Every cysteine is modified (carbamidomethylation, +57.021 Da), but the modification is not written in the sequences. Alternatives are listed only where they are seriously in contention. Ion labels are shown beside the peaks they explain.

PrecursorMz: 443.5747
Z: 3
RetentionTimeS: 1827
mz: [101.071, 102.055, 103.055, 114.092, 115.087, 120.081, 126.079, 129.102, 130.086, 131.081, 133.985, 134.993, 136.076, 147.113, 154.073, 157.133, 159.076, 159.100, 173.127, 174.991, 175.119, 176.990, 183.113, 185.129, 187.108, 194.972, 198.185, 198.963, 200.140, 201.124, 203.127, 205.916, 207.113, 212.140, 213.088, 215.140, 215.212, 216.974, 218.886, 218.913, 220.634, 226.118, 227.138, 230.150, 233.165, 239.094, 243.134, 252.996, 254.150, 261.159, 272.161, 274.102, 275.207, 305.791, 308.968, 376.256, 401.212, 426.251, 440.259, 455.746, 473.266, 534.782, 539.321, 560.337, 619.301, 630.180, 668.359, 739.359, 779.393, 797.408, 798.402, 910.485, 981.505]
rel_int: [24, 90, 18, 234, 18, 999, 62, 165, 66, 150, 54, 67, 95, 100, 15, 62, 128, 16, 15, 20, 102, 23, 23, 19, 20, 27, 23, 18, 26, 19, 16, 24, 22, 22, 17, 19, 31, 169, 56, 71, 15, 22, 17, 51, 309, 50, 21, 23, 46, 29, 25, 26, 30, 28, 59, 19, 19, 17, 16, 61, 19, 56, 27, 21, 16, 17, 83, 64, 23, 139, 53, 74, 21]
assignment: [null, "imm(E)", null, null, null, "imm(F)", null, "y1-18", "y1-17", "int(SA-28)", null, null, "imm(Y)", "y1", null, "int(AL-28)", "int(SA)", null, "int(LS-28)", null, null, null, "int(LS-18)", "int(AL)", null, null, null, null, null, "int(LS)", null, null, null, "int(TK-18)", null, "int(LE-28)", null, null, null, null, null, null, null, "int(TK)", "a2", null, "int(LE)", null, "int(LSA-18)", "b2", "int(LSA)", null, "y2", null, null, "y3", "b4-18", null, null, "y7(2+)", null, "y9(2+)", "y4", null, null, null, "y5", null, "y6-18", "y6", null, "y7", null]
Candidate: FLSALEEYTKK
Probability correct: 99%
Modifications: none; Molecular formula: C62H97N13O19; Precursor mass error: -0.1 ppm; Explained intensity: 64%; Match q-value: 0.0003; From protein: Apolipoprotein A-I (APOA1, P02647); Location: 253-263; Measured neutral mass: 1327.702 Da; Specificity: one end was not made by the enzyme; Residues whose order the peaks leave open: F1-L2, S3-A4

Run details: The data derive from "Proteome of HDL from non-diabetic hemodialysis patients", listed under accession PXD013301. The sample originates from Homo sapiens. The study characterises the protein composition of HDL particles isolated from plasma of non-diabetic hemodialysis patients and compares it with HDL from healthy potential kidney donors. Label-free quantification identifies HDL proteins that are more or less abundant in hemodialysis patients. Conditions of this sample: material: HDL from plasma; clinical group: hemodialysis, non-diabetic. Digestion enzyme: trypsin. Instrument | Q Exactive.